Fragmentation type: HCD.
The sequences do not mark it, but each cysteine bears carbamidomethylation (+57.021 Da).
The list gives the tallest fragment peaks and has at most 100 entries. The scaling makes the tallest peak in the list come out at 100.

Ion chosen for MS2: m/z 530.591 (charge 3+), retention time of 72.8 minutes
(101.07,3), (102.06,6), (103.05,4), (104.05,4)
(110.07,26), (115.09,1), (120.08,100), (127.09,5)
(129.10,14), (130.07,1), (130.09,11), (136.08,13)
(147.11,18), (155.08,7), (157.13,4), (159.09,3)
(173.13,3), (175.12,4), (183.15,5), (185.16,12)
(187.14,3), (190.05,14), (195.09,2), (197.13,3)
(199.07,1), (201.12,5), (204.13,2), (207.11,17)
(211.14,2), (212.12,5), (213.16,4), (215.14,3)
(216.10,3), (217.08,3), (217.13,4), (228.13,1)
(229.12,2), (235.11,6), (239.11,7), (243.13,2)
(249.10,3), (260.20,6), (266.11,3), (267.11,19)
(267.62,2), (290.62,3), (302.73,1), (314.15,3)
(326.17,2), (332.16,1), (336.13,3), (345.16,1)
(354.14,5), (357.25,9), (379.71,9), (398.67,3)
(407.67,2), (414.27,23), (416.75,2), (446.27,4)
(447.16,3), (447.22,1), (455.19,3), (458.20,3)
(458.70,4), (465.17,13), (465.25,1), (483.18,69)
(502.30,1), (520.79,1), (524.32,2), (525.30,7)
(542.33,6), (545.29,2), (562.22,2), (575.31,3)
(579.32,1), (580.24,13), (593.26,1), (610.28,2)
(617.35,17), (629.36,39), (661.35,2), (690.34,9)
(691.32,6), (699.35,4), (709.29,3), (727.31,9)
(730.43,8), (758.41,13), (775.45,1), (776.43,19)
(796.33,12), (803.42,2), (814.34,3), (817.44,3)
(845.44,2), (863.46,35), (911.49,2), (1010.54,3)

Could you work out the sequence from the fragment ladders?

Taking the precursor at m/z 530.591 with its charge of 3+, we get a neutral mass of 1588.751 Da.

y series read C-terminus first; origin at water plus a proton (19.018):
y1 147.11: +128.09 = K
y2 260.20: +113.09 = L/I
y3 357.25: +97.05 = P
y4 414.27: +57.02 = G
y5 542.33: +128.06 = Q
y6 629.36: +87.03 = S
y7 776.43: +147.07 = F
y8 863.46: +87.03 = S
From the last y ion to the intact peptide (MH+): 726.30 = a gap (residues unknown)

The b ions, taken from the N-terminus, build up from a proton (1.007):
b2 267.11: +266.10 = possibly E + H
b3 354.14: +87.03 = S
b4 483.18: +129.04 = E
b5 580.24: +97.06 = P
b6 727.31: +147.07 = F
b7 814.34: +87.03 = S

What the steps support is <gap 266.10>SEPFSFSQGPLK; they leave the rest open. Leu and Ile weigh the same, so both are written L.

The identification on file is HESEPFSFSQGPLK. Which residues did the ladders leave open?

HE accounts for the 266.10 gap (calc. 266.102).
Calculated mass 1588.752 Da; observed 1588.751 Da.

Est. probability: 99%
Peak labels:
101.07: imm(Q)
102.06: imm(E)
110.07: imm(H)
120.08: imm(F)
127.09: internal-GP-CO
129.10: y1-H2O
130.09: y1-NH3
147.11: y1
155.08: internal-GP
183.15: internal-PL-CO
199.07: internal-ES-H2O
207.11: internal-FS-CO
211.14: internal-PL
216.10: internal-SQ
217.08: internal-ES
235.11: internal-FS
239.11: a2
249.10: b2-H2O
260.20: y2
267.11: b2
290.62: b5 2+
314.15: internal-PFS-H2O
332.16: internal-PFS
336.13: b3-H2O
354.14: b3
357.25: y3
398.67: b7-H2O 2+
407.67: b7 2+
414.27: y4
455.19: a4
465.17: b4-H2O
483.18: b4
525.30: y5-NH3
542.33: y5
545.29: y10-H2O 2+
562.22: b5-H2O
580.24: b5
629.36: y6
709.29: b6-H2O
727.31: b6
776.43: y7
796.33: b7-H2O
814.34: b7
863.46: y8